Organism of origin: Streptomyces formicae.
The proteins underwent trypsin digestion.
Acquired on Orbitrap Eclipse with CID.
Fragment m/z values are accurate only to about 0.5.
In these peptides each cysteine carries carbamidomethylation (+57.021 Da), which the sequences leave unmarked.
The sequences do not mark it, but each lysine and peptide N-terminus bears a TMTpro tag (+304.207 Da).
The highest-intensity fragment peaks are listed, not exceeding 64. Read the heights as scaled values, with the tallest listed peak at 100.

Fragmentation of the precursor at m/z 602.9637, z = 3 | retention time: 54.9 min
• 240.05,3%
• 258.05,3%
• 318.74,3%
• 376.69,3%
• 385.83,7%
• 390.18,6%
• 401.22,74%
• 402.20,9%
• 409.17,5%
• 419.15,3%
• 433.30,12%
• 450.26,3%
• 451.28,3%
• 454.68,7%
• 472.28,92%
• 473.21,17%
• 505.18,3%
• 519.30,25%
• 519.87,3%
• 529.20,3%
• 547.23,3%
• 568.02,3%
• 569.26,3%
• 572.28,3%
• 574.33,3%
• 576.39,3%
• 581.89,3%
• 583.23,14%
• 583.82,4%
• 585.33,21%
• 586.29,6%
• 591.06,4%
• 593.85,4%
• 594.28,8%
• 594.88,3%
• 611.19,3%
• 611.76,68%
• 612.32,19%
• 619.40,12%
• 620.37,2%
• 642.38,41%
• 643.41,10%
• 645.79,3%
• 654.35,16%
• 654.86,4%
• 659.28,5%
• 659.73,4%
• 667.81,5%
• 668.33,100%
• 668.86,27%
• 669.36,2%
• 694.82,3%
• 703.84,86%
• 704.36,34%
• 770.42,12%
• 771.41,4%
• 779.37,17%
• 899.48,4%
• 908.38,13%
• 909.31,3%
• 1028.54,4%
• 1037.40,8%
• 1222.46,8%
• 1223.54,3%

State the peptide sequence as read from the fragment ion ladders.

Precursor m/z 602.9637 at 3+ works out to 1805.869 Da neutral mass.

Series: y; read from: C-terminus; start: water plus a proton (19.018):
y? 401.22: +382.20 = a gap that this step does not resolve
y? 472.28: +71.06 = A
y? 585.33: +113.05 = L/I
y? 642.38: +57.05 = G
y? 770.42: +128.04 = Q
y? 899.48: +129.06 = E
y? 1028.54: +129.06 = E
From the last y ion to the intact peptide (MH+): 778.34 = a gap that this step does not resolve

b ladder (N-terminus first), start = proton (1.007):
b1 433.30: +432.29 = Q with the terminal +304.21
b2 619.40: +186.10 = W
b3 779.37: +159.97 = C(+57.02)
b4 908.38: +129.01 = E
b5 1037.40: +129.02 = E
b7 1222.46: +185.06 = a gap, perhaps A + N, or G + Q

Partial sequence: QWCEEQGLA<gap 382.20>. L is written for L/I.

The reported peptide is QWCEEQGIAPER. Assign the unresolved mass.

The gap of 382.20 is PER, calculated 382.196.
Calculated mass 1805.869 Da; observed 1805.869 Da.

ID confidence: firm, 99%
Peak annotations: y7++ = 385.83, y3 = 401.22, y3 iso1 = 402.20, b1 = 433.30, y8++ = 450.26, y4 = 472.28, y4 iso1 = 473.21, b5++ = 519.30, b6++ = 583.23, y5 = 585.33, y5 iso1 = 586.29, b7++ = 611.76, b2 = 619.40, b2 iso1 = 620.37, y6 = 642.38, y6 iso1 = 643.41, b8-H2O++ = 659.28, b8++ = 668.33, b9-H2O++ = 694.82, b9++ = 703.84, y7 = 770.42, y7 iso1 = 771.41, b3 = 779.37, y8 = 899.48, b4 = 908.38, b4 iso1 = 909.31, y9 = 1028.54, b5 = 1037.40, b7 = 1222.46, b7 iso1 = 1223.54